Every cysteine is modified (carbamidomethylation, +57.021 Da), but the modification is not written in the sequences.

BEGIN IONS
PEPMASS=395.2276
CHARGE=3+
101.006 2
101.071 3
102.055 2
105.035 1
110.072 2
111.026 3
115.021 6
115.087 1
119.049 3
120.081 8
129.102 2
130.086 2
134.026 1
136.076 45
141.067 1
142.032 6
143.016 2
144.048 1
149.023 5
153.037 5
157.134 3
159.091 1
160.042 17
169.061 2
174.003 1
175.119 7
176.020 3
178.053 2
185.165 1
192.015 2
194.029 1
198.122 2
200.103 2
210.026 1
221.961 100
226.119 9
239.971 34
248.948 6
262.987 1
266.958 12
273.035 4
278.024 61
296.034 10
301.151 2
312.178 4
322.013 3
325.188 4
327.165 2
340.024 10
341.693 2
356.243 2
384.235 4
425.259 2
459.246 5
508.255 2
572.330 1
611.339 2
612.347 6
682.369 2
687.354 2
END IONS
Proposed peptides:
1. RQVLDLFHR, probable
PTMs: none
Molecular formula: C53H86N18O13
Calculated mass: 1182.6622 Da
Error: -1.0 ppm
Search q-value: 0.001
Order taken from the database: R1-V3
Peak assignments: 101.071 is imm Q | 110.072 is imm H | 120.081 is imm F | 175.119 is y1 | 312.178 is y2 | 356.243 is a3 | 384.235 is b3 | 459.246 is y3 | 572.330 is y4 | 612.347 is b5 | 687.354 is y5

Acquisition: Enzyme used for proteolysis: trypsin. Mass spectrometer used: Orbitrap Fusion. Peaks come from MaxQuant's processed lists, in which most multiply charged fragments are given as 1+.